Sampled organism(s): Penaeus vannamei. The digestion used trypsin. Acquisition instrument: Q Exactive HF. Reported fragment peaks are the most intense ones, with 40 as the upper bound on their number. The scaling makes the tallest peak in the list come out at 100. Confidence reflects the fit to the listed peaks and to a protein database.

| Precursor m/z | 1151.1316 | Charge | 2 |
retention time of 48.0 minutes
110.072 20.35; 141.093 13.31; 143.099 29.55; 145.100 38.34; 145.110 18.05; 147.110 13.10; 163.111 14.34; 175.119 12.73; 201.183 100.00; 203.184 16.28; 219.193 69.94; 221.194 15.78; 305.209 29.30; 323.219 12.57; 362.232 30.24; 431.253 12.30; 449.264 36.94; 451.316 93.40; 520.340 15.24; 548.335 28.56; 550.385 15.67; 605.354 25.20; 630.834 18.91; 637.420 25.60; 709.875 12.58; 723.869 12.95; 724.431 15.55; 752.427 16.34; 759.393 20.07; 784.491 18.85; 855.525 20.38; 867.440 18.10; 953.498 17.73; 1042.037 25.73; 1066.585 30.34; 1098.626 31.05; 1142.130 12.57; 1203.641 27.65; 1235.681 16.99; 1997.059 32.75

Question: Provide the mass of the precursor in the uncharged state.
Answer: The calculation (m/z − 1.00728) × 2 returns 2300.249 Da.

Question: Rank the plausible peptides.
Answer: (itraq8)-GSVGFGSGLHGWAFSVK(itraq8) - 99%

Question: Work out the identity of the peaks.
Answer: imm. H 110.072, tag ion 305.209, b1+ 362.232, b2-H2O+ 431.253, b2+ 449.264, y1+ 451.316, a3+ 520.340, b3+ 548.335, y2+ 550.385, b4+ 605.354, b11++ 630.834, y3+ 637.420, b12++ 723.869, a5+ 724.431, b5+ 752.427, b13++ 759.393, y4+ 784.491, y5+ 855.525, b15-H2O++ 867.440, b8+ 953.498, b9+ 1066.585, y7+ 1098.626, precursor-H2O++ 1142.130, b10+ 1203.641, y8+ 1235.681